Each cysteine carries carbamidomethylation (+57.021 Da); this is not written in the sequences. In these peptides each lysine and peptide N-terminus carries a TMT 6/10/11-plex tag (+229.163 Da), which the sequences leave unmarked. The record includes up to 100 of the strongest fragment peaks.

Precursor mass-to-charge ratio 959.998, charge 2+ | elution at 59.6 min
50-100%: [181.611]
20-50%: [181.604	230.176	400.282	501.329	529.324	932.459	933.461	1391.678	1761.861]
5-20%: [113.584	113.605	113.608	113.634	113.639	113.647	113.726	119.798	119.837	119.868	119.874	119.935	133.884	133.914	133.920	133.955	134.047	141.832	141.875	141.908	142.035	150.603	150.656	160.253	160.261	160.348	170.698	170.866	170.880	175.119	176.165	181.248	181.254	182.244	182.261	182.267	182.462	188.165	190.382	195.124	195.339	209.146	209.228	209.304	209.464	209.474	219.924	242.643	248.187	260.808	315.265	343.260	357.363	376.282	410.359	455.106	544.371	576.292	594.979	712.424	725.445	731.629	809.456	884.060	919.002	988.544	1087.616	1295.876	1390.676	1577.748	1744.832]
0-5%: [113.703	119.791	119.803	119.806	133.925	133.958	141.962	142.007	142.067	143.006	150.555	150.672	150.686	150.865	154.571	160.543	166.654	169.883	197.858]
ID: LGEPVFDVQECQIR (0.98)
Molecular formula: C81[13C]4H136N21[15N]O26S | Intensity explained: 21% | Bonds covered: 7 of 13 | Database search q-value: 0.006 | Protein: DNA-directed RNA polymerase subunit beta (rpoB, P0A8V4) | Protein positions: 75-88 | Species: Escherichia coli | Measured neutral mass: 1917.981 Da
Explained peaks: 529.32 b3, 501.33 a3, 933.46 y7 isotope, 932.46 y7, 400.28 b2, 315.27 a1, 1390.68 y11, 175.12 y1, 576.29 y4, 343.26 b1, 725.45 b5

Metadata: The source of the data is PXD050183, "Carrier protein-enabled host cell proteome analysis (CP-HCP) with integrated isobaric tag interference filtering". Sample organism: Escherichia coli. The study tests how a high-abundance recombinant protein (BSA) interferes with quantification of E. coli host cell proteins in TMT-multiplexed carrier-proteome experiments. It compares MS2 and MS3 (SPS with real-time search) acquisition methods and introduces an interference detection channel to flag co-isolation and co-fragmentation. Conditions of this sample: strain: DH5-alpha; material: cell lysate digest; medium: LB broth. The protease here was trypsin. The mass spectrometer used was Orbitrap Fusion, with HCD as the fragmentation method.